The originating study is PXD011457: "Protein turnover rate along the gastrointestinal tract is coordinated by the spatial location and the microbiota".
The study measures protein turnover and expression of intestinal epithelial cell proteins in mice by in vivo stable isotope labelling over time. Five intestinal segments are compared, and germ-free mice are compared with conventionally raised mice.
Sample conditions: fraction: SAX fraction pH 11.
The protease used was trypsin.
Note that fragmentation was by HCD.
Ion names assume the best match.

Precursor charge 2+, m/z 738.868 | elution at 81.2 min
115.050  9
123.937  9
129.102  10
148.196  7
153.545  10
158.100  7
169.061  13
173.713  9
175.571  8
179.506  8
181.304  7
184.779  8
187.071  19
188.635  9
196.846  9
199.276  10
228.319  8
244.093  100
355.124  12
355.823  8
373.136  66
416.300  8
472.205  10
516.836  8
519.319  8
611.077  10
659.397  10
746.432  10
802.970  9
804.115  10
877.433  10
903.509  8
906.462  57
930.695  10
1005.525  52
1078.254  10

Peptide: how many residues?
It contains 13 residues.

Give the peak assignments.
y3 +LRK = 416.300 | y5 +GW = 659.397 | y6 +S = 746.432 | y7 +C[Carbamidomethyl] = 906.462 | y8 +V = 1005.525 | b2 +[Acetyl]-SG = 187.071 | b3 +G = 244.093 | b4 +E = 373.136 | b5 +V = 472.205 | y1-H2O = 129.102 | b2-H2O = 169.061 | b4-H2O = 355.124 | internal GG = 115.050

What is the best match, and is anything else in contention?
* [Acetyl]-SGGEVVC[Carbamidomethyl]SGWLRK (confidence 99%)

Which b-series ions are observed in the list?
b2, b3, b4 and b5.